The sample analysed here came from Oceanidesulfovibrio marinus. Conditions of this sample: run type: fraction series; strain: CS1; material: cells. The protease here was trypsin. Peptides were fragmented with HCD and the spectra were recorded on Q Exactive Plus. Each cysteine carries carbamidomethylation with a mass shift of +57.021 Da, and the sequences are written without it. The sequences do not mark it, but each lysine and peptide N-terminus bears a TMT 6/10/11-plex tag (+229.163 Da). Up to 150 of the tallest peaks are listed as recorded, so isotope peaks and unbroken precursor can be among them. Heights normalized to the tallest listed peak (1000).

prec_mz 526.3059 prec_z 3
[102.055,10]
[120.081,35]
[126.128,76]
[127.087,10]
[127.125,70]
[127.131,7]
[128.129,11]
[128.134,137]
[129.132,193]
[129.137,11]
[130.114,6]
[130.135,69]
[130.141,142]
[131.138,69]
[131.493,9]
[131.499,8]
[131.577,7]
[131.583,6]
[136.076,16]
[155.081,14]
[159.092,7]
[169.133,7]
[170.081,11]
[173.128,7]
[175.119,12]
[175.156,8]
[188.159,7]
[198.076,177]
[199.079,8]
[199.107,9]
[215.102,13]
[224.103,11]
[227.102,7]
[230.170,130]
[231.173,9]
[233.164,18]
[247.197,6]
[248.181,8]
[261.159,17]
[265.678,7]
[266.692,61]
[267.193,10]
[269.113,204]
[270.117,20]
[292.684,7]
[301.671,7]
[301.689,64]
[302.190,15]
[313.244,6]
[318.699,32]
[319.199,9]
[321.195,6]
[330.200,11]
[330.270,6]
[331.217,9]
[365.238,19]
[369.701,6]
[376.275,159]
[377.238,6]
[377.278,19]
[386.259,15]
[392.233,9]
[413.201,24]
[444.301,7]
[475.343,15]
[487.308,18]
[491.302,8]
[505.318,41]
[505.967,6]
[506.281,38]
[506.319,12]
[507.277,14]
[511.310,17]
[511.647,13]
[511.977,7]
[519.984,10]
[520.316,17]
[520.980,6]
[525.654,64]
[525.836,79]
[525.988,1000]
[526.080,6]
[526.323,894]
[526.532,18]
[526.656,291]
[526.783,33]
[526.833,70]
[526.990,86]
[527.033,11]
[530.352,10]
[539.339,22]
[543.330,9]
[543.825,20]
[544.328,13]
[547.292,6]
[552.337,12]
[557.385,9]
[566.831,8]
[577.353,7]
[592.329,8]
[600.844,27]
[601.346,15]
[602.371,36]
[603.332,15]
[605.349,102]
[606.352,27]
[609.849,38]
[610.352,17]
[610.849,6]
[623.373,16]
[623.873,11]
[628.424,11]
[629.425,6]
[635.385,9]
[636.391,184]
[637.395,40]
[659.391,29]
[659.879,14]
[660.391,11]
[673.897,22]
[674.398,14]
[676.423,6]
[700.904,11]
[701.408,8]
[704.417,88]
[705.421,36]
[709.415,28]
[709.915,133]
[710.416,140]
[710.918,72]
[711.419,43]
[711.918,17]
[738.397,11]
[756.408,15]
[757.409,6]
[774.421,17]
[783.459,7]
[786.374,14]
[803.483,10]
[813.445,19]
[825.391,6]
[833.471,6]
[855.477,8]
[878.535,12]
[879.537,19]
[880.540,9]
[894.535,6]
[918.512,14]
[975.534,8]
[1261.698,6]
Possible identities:
1. FEVVVDGPEK: 99%
PTMs: only the fixed ones; Calculated monoisotopic mass: 1575.8914 Da; Bonds covered: 9 of 9; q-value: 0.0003; Precursor neutral mass: 1575.896 Da; Order taken from the database: none
Matched peaks: imm(E) 102.055 | imm(F) 120.081 | reporter ion 126.128 | reporter ion 127.125 | reporter ion 127.131 | reporter ion 128.129 | reporter ion 128.134 | reporter ion 129.132 | reporter ion 129.137 | reporter ion 130.135 | reporter ion 130.141 | reporter ion 131.138 | whole tag 230.170 | whole tag iso1 231.173 | y(3)-H2O++ 292.684 | y(3)++ 301.689 | y(3)++ iso1 302.190 | y(4)-H2O++ 321.195 | y(4)++ 330.200 | y(1) 376.275 | b(1) 377.238 | y(1) iso1 377.278 | y(2)-H2O 487.308 | y(2) 505.318 | b(2) 506.281 | y(2) iso1 506.319 | a(3) 577.353 | y(9)-NH3++ 592.329 | y(3) 602.371 | b(3) 605.349 | b(3) iso1 606.352 | y(4) 659.391 | y(4) iso1 660.391 | a(4) 676.423 | b(4) 704.417 | b(4) iso1 705.421 | y(5)-H2O 756.408 | y(5)-H2O iso1 757.409 | y(5) 774.421 | b(5) 803.483 | y(6)-H2O 855.477 | b(6) 918.512 | b(7) 975.534